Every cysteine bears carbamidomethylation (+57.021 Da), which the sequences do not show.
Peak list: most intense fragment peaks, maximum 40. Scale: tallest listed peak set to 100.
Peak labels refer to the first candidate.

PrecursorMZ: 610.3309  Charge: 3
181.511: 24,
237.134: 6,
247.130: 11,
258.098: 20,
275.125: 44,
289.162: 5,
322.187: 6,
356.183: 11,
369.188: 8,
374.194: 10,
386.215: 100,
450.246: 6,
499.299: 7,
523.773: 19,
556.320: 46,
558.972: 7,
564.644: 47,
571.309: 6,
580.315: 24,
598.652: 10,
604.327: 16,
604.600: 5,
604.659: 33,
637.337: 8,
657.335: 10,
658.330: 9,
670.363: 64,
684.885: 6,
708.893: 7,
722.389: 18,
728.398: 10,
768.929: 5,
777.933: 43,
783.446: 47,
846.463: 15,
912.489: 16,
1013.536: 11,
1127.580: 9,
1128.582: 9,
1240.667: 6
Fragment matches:
m/z 289.16: y(3)
m/z 386.22: y(4)
m/z 499.30: y(5)
m/z 556.32: y(6)
m/z 670.36: y(7)
m/z 783.45: y(8)
m/z 912.49: y(9)
m/z 1013.54: y(10)
m/z 1127.58: y(11)
m/z 1240.67: y(12)
m/z 684.89: y(13)++
m/z 728.40: y(14)++
m/z 777.93: y(15)++
m/z 846.46: y(16)++
m/z 564.64: y(16)+++
m/z 275.13: b(2)
m/z 374.19: b(3)
m/z 523.77: b(9)++
m/z 580.32: b(10)++
m/z 637.34: b(11)++
m/z 722.39: b(13)++
m/z 369.19: y(4)-NH3
m/z 768.93: y(15)-H2O++
m/z 356.18: b(3)-H2O
m/z 571.31: b(5)-H2O
m/z 450.25: b(8)-H2O++
m/z 657.34: b(12)-NH3++
m/z 247.13: a(2)
m/z 604.33: precursor-H2O+++
m/z 604.66: precursor-NH3+++
m/z 237.13: internal-HV
m/z 1128.58: y(11) 13C
Match: HHVSKLNTELNGLPGGR, probability 99%
Modified residues: none | Elemental formula: C78H129N27O24 | Theoretical neutral mass: 1827.9704 Da | Share of listed intensity explained: 89% | Cleavages seen: 14 of 16 | Species: Chlamydomonas reinhardtii | Measured neutral mass: 1827.971 Da

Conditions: The material is from Chlamydomonas reinhardtii. Sample conditions: strain: CC-4422 (dhc1b-3, mt+); genotype: dhc1b-3 temperature-sensitive dynein-2 heavy chain mutant; material: cilia; treatment: 34 °C for 10 hours, in situ DSSO cross-linking; medium: Tris-acetate-phosphate (TAP); extract: DSSO cross-linked peptides, size exclusion chromatography fraction; fraction: SEC B12. The digestion used trypsin. These spectra were measured on Orbitrap Eclipse.